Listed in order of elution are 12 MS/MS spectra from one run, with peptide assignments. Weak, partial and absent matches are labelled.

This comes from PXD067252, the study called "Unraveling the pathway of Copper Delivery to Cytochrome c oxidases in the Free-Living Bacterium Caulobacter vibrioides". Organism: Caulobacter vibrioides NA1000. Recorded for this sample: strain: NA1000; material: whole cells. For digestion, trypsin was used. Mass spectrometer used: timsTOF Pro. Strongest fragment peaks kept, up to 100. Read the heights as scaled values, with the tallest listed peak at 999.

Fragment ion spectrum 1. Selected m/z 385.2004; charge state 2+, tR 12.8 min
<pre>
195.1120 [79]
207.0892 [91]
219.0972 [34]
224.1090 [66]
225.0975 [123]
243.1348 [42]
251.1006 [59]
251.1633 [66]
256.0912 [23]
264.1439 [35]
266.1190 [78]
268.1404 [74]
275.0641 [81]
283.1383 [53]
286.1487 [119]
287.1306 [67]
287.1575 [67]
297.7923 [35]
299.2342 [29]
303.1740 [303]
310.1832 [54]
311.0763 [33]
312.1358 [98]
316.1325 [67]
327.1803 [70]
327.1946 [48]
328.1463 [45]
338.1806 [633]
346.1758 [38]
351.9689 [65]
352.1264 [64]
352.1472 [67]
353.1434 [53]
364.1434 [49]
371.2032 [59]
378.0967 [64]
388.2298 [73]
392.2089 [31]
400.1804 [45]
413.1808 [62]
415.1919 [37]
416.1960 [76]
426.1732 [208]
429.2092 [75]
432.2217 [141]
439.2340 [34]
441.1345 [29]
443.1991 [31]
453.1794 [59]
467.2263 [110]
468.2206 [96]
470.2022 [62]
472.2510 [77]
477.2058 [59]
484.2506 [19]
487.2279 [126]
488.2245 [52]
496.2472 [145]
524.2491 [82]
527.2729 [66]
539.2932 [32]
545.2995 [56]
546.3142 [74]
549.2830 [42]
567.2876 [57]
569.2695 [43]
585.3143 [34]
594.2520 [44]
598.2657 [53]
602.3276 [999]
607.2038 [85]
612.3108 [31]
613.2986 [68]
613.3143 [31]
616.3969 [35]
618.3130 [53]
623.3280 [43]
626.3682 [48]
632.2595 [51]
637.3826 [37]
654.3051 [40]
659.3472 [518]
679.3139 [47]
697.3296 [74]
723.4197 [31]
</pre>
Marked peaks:
ion	m/z
b3	338.1806
y3	303.1740
y4	432.2217
y3-NH3	286.1487
b4	467.2263
a3	310.1832
y4-NH3	415.1919
Sequences that fit:
#1 LHSEAGR, probability 0.45

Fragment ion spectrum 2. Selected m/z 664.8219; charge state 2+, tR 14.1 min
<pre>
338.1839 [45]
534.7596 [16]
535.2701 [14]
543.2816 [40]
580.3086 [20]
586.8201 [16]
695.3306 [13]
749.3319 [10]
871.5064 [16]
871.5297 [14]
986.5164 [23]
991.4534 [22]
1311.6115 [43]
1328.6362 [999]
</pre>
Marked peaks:
ion	m/z
precursor	1328.6362
y2	338.1839
y8++	543.2816
b8	991.4534
y4	580.3086
y8-NH3++	534.7596
y5	695.3306
b6	749.3319
Sequences that fit:
#1 NEPHRDIEYR, probability 0.90

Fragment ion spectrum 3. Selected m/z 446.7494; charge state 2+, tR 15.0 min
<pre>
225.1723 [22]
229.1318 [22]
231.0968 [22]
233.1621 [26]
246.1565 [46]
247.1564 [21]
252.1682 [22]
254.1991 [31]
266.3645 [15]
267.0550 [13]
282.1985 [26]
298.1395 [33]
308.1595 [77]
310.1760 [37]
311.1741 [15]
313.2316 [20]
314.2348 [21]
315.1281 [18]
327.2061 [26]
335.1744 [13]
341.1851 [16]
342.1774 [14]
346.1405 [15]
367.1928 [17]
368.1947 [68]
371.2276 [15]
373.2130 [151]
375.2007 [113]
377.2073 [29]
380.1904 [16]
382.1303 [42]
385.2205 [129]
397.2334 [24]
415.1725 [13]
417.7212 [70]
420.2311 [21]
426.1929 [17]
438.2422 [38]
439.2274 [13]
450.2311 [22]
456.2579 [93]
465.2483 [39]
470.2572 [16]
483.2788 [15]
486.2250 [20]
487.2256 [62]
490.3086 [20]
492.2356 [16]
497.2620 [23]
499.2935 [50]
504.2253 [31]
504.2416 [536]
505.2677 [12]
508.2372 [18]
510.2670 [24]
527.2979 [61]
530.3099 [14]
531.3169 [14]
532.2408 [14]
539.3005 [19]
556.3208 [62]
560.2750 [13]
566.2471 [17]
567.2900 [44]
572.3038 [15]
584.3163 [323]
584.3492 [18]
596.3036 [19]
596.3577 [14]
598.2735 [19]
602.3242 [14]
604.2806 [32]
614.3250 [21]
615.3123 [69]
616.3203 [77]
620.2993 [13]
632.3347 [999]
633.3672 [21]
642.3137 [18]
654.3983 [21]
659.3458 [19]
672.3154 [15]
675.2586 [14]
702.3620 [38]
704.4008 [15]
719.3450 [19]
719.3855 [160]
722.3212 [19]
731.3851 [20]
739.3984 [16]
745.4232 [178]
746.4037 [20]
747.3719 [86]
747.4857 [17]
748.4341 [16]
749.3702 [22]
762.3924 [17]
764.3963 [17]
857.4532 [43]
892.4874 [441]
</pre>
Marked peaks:
ion	m/z
y5	632.3347
y4	504.2416
precursor	892.4874
y6	745.4232
y6++	373.2130
y3	375.2007
y5-NH3++	308.1595
y5-NH3	615.3123
y2	246.1565
precursor-NH3++	438.2422
a2	233.1621
y2-NH3	229.1318
y5-H2O	614.3250
y4-H2O	486.2250
internal LKE	371.2276
Sequences that fit:
#1 FLKEEAR, probability 0.99
Probable second peptide in the scan: RLDAAGYK [z=2] - y2 310.1760, b3 385.2205, b4 456.2579, b5 527.2979, b6 584.3163

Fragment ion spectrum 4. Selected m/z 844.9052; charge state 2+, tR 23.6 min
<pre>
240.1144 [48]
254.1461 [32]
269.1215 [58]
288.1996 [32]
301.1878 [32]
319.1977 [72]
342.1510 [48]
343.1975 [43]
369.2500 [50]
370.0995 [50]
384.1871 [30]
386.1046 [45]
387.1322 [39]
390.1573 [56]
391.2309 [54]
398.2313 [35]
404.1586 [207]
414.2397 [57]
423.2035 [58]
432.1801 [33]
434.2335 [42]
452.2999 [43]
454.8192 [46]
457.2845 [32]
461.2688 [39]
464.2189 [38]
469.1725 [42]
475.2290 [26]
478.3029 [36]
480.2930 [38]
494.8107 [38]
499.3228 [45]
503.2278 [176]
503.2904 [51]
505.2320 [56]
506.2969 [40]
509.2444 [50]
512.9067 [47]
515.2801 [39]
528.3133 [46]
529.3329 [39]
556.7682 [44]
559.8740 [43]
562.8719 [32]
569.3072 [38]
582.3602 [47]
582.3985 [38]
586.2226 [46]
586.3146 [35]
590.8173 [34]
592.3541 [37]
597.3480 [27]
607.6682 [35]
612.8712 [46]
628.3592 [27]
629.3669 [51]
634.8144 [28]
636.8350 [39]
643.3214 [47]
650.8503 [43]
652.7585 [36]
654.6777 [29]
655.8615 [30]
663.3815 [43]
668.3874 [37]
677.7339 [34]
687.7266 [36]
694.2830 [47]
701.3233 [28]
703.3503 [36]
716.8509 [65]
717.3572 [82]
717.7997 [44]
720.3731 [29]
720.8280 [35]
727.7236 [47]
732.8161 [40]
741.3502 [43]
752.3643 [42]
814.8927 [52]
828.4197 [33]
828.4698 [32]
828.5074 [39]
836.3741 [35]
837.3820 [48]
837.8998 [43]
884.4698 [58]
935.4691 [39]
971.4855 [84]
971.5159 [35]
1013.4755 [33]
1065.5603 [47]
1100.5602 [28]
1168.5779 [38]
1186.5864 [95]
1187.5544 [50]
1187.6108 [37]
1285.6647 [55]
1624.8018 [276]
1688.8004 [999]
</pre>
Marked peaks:
ion	m/z
precursor	1688.8004
b4	404.1586
b5	503.2278
y11	1186.5864
y9	971.4855
y13++ iso1	717.3572
y13++	716.8509
y8	884.4698
y12	1285.6647
y12++	643.3214
b8-CH4SO	741.3502
y14++	752.3643
b4-NH3	387.1322
y11-H2O	1168.5779
y6	668.3874
y2	288.1996
y12-NH3++	634.8144
y5	597.3480
Sequences that fit:
#1 NAAM(+15.99)VSQSTDATHALR, probability 0.99

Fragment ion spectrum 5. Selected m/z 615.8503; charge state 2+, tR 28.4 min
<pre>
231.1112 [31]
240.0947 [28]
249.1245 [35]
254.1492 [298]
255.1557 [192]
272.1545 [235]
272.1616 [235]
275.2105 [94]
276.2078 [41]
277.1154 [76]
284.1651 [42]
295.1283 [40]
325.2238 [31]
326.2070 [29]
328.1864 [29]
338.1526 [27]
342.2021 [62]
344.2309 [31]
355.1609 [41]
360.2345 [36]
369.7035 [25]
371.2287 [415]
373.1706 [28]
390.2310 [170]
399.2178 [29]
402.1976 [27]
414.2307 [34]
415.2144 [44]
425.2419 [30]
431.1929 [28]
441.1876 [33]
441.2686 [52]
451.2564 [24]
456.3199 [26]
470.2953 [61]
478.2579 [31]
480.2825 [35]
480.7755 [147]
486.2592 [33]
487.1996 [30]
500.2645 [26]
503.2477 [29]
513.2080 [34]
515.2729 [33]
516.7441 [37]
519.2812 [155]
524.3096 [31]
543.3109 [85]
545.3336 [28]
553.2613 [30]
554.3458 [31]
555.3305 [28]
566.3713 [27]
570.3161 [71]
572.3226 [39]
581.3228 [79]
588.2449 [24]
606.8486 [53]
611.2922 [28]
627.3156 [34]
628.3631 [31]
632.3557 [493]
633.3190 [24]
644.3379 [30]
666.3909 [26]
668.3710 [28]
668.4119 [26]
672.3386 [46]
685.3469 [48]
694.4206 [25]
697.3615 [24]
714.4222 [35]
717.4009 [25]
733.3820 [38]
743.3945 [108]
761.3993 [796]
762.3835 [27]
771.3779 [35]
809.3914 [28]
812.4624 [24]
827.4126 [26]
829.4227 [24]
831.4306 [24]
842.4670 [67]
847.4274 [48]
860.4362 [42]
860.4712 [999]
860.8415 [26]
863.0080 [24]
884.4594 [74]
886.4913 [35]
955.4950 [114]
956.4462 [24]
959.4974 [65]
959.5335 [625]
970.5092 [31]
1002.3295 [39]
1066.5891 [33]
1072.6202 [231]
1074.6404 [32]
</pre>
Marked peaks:
ion	m/z
y7	860.4712
y6	761.3993
y8	959.5335
y5	632.3557
b4	371.2287
b3-H2O	254.1492
b3	272.1616
y9	1072.6202
y3	390.2310
y4	519.2812
y6-H2O	743.3945
y2	275.2105
b6-H2O	581.3228
y7-H2O	842.4670
internal VEL	342.2021
b5	470.2953
precursor-H2O++	606.8486
internal IVVE	441.2686
internal EDK-H2O	355.1609
y8++	480.2825
b10-H2O	1066.5891
internal ELED	487.1996
internal VVE	328.1864
internal EDK	373.1706
b7-H2O	694.4206
Sequences that fit:
#1 GTIVVELEDKK, probability 0.99

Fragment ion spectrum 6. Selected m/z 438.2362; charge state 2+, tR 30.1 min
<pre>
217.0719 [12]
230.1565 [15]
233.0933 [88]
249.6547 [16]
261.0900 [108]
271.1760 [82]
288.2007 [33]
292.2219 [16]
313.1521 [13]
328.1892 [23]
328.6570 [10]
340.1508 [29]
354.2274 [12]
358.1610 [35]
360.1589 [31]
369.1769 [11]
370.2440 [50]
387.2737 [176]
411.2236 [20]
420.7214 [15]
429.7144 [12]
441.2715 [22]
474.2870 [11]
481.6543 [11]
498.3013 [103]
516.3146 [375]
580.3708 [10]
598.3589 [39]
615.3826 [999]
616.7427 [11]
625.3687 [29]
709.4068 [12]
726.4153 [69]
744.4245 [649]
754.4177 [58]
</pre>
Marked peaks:
ion	m/z
y5	615.3826
y6	744.4245
y4	516.3146
y3	387.2737
b2	261.0900
y4-H2O	498.3013
a2	233.0933
y2-NH3	271.1760
y6-H2O	726.4153
y3-NH3	370.2440
y5-NH3	598.3589
internal EVE	358.1610
y2	288.2007
b3	360.1589
internal EVE-H2O	340.1508
internal VEV	328.1892
internal VEVL	441.2715
y4-H2O++	249.6547
Sequences that fit:
#1 MEVEVLR, probability 0.99

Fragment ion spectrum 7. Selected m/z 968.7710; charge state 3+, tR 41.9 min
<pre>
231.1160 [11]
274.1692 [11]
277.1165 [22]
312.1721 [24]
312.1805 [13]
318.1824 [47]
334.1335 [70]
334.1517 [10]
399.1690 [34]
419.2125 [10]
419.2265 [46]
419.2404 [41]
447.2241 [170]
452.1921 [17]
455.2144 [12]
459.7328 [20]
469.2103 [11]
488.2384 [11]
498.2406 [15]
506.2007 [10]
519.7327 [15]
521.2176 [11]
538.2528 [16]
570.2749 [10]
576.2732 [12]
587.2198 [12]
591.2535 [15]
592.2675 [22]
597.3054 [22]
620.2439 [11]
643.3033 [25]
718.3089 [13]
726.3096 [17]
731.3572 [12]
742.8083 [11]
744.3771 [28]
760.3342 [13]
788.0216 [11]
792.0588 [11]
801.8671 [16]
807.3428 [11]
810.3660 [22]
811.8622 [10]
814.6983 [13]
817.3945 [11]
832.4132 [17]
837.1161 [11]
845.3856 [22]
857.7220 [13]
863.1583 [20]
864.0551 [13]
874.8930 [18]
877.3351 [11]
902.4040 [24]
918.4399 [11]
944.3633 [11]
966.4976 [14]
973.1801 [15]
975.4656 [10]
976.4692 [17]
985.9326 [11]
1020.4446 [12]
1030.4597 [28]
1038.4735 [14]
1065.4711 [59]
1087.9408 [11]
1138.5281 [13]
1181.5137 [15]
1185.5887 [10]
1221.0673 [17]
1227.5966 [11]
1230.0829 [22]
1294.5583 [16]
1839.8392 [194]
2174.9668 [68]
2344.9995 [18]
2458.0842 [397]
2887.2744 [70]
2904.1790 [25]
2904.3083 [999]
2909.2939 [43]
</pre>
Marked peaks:
ion	m/z
precursor	2904.3083
y22	2458.0842
y17	1839.8392
b4	447.2241
y20	2174.9668
b9	1065.4711
b3	318.1824
a4	419.2265
internal PWD	399.1690
y6	744.3771
y19++	1030.4597
y11++	643.3033
b8	902.4040
y5	597.3054
b7	845.3856
y8++	459.7328
y4	498.2406
y2	312.1805
y10	1138.5281
internal TFYG	469.2103
y9++	488.2384
y8	918.4399
y9	975.4656
Sequences that fit:
#1 IGFEPWDGYPNGGQTFYGSSFVADHR, probability 0.99

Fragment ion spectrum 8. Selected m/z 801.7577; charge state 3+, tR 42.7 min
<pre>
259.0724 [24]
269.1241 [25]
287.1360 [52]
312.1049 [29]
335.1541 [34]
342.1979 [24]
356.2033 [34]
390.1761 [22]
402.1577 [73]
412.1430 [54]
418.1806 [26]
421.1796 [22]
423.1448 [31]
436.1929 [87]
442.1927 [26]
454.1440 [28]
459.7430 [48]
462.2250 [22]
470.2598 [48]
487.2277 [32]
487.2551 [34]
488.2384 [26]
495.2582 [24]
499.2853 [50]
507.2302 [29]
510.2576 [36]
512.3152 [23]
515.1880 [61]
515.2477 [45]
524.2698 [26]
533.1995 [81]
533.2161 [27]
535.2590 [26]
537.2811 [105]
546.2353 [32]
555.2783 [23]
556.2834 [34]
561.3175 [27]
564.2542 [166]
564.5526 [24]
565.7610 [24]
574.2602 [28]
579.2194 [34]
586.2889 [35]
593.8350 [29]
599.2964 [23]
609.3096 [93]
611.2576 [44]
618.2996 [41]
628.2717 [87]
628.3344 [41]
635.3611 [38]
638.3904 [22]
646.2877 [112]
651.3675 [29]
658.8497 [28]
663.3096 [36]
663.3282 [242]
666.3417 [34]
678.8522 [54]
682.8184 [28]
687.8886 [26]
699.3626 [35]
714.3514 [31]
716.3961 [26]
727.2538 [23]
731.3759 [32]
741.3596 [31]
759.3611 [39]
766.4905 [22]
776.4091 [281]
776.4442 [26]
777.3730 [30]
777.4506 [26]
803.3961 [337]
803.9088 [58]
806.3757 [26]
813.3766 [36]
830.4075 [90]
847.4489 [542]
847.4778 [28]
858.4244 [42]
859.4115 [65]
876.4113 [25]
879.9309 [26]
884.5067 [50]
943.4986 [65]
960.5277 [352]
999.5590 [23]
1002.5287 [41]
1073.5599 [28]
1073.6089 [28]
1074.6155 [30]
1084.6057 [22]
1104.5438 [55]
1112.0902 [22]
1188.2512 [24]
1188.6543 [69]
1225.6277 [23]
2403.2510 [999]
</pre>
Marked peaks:
ion	m/z
y7	803.3961
b4	564.2542
y10++	537.2811
b11++	609.3096
y3-NH3	402.1577
b10	1104.5438
b8++	459.7430
y9	1002.5287
y13-NH3++	699.3626
b4-H2O	546.2353
y11++	593.8350
y10	1073.5599
b3-NH3	418.1806
b9++	495.2582
y21-NH3++	1112.0902
Sequences that fit:
#1 YRDEAAVIADLLAAKPLSSEDR, probability 0.90

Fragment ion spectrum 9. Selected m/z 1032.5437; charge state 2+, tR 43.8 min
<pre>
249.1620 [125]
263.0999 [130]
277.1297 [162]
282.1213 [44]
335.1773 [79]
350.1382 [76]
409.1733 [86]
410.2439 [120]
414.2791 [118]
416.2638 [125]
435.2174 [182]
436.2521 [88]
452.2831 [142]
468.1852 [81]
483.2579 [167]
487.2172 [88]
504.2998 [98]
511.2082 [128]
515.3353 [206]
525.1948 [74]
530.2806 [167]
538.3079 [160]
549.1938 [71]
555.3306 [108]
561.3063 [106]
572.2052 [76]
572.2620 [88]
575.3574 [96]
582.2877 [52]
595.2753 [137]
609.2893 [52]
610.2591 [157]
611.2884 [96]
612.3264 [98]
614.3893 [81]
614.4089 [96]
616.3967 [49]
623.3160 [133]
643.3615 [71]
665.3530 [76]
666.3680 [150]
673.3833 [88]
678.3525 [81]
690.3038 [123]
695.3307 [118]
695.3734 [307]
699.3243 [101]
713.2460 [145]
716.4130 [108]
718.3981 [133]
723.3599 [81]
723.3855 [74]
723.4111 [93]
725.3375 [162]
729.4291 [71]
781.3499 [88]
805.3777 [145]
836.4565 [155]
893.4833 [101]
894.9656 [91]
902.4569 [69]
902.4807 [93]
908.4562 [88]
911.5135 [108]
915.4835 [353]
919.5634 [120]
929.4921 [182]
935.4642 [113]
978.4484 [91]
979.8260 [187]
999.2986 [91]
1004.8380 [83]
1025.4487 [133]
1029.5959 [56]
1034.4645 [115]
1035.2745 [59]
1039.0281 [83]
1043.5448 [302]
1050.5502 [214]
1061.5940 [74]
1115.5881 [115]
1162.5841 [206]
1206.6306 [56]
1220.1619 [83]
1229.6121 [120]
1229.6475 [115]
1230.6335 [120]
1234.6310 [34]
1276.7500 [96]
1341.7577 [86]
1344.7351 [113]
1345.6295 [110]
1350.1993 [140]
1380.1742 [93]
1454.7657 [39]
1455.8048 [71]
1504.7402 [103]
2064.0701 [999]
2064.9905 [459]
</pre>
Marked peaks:
ion	m/z
precursor	2064.0701
y9	915.4835
a6	695.3734
y10	1043.5448
y5	515.3353
b7	836.4565
a2	249.1620
y4	416.2638
y6	614.3893
b6	723.3599
y7	729.4291
b11	1206.6306
Sequences that fit:
#1 LYGEFLINAQGEDVVAGIR, probability 0.90

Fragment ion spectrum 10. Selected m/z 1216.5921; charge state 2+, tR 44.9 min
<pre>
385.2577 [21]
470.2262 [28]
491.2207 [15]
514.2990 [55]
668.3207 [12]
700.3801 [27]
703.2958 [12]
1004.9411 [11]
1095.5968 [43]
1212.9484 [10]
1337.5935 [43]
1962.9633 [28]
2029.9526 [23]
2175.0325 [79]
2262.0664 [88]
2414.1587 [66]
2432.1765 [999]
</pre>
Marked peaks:
ion	m/z
precursor	2432.1765
y19	2262.0664
y18	2175.0325
y4	514.2990
b12	1337.5935
y9	1095.5968
b5	470.2262
y16	1962.9633
y5	700.3801
y3	385.2577
internal PDPTEY	703.2958
b7	668.3207
Sequences that fit:
#1 VASPDPTEYDVYPANLWEPLR, probability 0.90

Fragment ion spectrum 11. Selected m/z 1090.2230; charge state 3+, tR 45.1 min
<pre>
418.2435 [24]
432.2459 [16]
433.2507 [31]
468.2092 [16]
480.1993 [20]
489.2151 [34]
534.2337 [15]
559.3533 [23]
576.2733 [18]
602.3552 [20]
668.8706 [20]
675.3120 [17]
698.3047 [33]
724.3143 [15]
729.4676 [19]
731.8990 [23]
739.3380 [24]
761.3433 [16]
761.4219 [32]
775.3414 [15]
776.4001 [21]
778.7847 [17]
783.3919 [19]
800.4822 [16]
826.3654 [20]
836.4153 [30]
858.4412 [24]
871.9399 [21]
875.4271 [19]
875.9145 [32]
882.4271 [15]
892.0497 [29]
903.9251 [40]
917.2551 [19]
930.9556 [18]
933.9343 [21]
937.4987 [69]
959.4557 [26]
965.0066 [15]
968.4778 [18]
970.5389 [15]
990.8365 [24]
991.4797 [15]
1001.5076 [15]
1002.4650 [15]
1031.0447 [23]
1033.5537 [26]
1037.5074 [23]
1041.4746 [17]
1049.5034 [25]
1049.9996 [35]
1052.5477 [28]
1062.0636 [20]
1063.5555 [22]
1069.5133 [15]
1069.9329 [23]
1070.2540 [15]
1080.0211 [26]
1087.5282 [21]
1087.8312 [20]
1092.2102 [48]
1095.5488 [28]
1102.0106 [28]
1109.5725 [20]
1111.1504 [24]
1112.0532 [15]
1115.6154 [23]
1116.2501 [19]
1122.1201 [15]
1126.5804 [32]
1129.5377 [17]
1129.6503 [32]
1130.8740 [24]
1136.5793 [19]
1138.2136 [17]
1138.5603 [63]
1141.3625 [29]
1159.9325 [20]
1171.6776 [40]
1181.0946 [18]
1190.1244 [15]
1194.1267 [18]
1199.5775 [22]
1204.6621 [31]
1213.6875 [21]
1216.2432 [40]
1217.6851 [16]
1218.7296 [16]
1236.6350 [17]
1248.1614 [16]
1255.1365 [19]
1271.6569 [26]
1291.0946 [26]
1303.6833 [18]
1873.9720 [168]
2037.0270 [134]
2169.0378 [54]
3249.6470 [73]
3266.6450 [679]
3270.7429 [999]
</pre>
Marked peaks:
ion	m/z
y21	1873.9720
y22	2037.0270
y21++	937.4987
b22	2169.0378
b18++	903.9251
y13	1171.6776
b21++ iso1	1049.9996
y24-NH3++	1095.5488
b20-NH3++	959.4557
b21++	1049.5034
y16++	731.8990
b7	776.4001
y6	602.3552
b17++	875.4271
b26++	1255.1365
b19-NH3++	930.9556
y28++	1303.6833
b5	576.2733
y26-H2O++	1181.0946
y4	432.2459
b9	991.4797
y26++	1190.1244
Sequences that fit:
#1 GKDFQSLNTAGLYPAGEGAGYAGGILSAAVDGIK, probability 0.90

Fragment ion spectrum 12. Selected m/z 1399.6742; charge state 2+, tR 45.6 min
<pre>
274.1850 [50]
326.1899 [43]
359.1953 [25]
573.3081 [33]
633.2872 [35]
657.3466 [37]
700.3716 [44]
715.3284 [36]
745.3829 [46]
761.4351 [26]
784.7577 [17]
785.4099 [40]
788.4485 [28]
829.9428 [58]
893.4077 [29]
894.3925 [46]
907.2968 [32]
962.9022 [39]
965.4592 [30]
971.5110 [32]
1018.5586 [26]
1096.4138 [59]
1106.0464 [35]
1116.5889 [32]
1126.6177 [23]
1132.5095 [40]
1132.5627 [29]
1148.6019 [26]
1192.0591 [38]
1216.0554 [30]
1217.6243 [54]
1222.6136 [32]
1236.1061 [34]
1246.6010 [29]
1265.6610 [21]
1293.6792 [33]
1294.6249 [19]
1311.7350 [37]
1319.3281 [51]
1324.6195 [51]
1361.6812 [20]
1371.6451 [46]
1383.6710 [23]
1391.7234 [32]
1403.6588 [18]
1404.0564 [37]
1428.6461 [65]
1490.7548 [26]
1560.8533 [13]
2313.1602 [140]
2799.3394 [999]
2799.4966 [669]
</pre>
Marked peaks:
ion	m/z
y21	2313.1602
y12	1217.6243
y2	274.1850
y13-H2O++	657.3466
b7	893.4077
y6	761.4351
Sequences that fit:
#1 LEQDPYFNPYLSNAEGAGAWLSTVR, probability 0.60